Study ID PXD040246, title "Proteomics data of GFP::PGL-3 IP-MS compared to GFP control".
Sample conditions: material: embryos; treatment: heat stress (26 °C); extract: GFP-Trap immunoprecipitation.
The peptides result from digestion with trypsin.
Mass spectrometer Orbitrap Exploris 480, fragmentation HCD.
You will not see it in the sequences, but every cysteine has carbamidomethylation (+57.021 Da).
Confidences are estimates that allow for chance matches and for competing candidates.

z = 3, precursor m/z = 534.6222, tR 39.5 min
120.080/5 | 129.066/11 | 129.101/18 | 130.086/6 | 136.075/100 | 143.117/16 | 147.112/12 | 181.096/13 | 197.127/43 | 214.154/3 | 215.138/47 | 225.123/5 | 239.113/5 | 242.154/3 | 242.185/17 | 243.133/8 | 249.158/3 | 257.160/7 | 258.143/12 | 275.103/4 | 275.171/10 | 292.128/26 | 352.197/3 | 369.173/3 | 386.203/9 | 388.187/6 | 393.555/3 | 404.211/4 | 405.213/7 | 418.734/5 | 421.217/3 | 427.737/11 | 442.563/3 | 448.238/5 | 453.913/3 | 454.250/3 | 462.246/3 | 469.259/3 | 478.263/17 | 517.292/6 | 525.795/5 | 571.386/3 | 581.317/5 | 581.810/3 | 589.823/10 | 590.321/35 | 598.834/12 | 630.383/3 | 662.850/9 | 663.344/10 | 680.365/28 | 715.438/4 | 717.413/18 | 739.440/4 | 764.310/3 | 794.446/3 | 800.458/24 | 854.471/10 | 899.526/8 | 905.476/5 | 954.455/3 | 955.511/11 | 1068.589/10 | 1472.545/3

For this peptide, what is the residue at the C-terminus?
Lysine (K).

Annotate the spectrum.
| m/z | ion |
|---|---|
| 147.112 | y1 +K |
| 275.171 | y2 +Q |
| 404.211 | y3 +E |
| 517.292 | y4 +I |
| 630.383 | y5 +L |
| 717.413 | y6 +S |
| 854.471 | y7 +H |
| 427.737 | y7^2 |
| 955.511 | y8 +T |
| 478.263 | y8^2 |
| 1068.589 | y9 +L |
| 598.834 | y10^2 +Q |
| 680.365 | y11^2 +Y |
| 453.913 | y11^3 |
| 243.133 | b2 +EI |
| 129.101 | y1-H2O |
| 130.086 | y1-NH3 |
| 257.160 | y2-H2O |
| 258.143 | y2-NH3 |
| 386.203 | y3-H2O |
| 418.734 | y7-H2O^2 |
| 469.259 | y8-H2O^2 |
| 525.795 | y9-H2O^2 |
| 589.823 | y10-H2O^2 |
| 590.321 | y10-NH3^2 |
| 225.123 | b2-H2O |
| 388.187 | b3-H2O |
| 954.455 | b8-H2O |
| 215.138 | a2 |
| 239.113 | TH internal |
| 292.128 | YQ internal |
| 352.197 | LTH internal |
| 405.213 | IYQ internal |
| 136.075 | imm. Y |
| 454.250 | y11^3 M+1 |

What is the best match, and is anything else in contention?
EIYQLTHSLIEQK
Probability: 99%